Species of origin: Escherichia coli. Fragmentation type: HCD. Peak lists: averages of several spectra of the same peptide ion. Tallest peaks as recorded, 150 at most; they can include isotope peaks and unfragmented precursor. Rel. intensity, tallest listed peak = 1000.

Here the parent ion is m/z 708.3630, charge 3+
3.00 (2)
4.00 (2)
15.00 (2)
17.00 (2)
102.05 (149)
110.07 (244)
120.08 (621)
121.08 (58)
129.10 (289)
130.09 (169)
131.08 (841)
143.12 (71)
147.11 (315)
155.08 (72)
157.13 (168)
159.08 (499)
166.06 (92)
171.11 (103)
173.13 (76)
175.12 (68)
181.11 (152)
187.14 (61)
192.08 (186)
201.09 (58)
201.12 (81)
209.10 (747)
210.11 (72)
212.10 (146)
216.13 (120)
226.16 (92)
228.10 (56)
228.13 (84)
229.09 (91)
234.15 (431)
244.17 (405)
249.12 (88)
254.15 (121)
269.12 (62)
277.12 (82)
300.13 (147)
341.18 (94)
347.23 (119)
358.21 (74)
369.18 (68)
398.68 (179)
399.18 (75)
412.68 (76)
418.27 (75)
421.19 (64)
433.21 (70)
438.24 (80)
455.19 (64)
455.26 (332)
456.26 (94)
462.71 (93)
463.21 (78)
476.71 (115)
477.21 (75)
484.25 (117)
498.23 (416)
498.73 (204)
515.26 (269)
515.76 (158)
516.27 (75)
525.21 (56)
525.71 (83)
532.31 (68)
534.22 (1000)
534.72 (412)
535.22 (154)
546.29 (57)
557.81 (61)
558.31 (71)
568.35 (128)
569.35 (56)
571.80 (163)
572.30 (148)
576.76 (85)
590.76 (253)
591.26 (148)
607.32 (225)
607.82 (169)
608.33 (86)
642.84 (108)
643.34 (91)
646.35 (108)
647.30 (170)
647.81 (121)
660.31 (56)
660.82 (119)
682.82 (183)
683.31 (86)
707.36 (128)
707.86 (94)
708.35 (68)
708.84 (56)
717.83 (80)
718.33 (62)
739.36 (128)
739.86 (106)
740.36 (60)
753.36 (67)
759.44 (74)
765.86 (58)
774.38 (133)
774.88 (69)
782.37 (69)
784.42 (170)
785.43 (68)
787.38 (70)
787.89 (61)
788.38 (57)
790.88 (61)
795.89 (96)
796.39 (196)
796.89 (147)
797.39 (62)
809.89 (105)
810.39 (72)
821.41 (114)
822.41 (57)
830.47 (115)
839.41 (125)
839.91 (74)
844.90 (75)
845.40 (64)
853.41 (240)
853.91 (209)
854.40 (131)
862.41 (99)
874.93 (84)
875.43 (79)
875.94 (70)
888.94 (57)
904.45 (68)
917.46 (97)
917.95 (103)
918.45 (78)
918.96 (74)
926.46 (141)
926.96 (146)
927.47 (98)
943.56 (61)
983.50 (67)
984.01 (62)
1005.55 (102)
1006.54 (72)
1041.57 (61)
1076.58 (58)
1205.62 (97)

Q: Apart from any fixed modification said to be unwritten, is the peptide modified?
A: Yes, the following: a potassium ion in place of a proton on D10.

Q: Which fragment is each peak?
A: y1 147.11, y2 234.15, y3 347.23, y4 418.27, y5 532.31, y6 646.35, y7 759.44, y8 830.47, y9 943.56, y14^2 790.88, y17^2 926.46, b2 159.08, y1-H2O 129.10, y1-NH3 130.09, y2-H2O 216.13, y4-NH3^2 201.12, y14-NH3^2 782.37, y16-H2O^2 888.94, y17-H2O^2 917.46, b3-H2O 254.15, a2 131.08, a3 244.17, prec^3 708.35, internal NNA 300.13, E immonium 102.05, y17-H2O^2 13C 917.95, y17-H2O^2 13C2 918.45, y17-H2O^2 13C3 918.96, y17^2 13C 926.96, y17^2 13C2 927.47

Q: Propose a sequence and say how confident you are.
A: SALGTLNEQDLLALNNALSK and a potassium ion in place of a proton (+37.956 Da), position not fixed by the fragments
Match confidence: 0.99

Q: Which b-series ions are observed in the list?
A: b2.

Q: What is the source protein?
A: Outer membrane protein TolC (tolC, P02930), residues 424 to 443.

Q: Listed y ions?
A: y1, y2, y3, y4, y5, y6, y7, y8, y9, y14 and y17.

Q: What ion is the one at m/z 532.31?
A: m/z: 532.31 | Ion: y5 | Description: the last 5 residues (NALSK), charge 1+